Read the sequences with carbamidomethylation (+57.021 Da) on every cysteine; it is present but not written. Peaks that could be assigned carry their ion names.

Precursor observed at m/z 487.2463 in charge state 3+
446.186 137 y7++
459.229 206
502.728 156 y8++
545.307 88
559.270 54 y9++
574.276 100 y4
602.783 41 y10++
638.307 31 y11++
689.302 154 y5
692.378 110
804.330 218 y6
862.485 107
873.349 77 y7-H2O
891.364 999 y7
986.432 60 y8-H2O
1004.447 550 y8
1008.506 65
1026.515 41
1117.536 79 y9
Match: AIASLLSDDDHFR (confident, 99%)
Formula: C63H98N18O22
Calculated mass: 1458.7103 Da
Explained intensity: 81%
Bond coverage: 8 of 12
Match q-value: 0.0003
Precursor neutral mass: 1458.717 Da

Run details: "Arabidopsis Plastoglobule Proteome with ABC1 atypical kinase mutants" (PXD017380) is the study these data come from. Sample origin: Arabidopsis thaliana. Sample conditions: strain: Col-0; time: 2.5 weeks growth; medium: soil, 16 hour photoperiod. Proteins were cut into peptides with trypsin. Instrument: Q Exactive.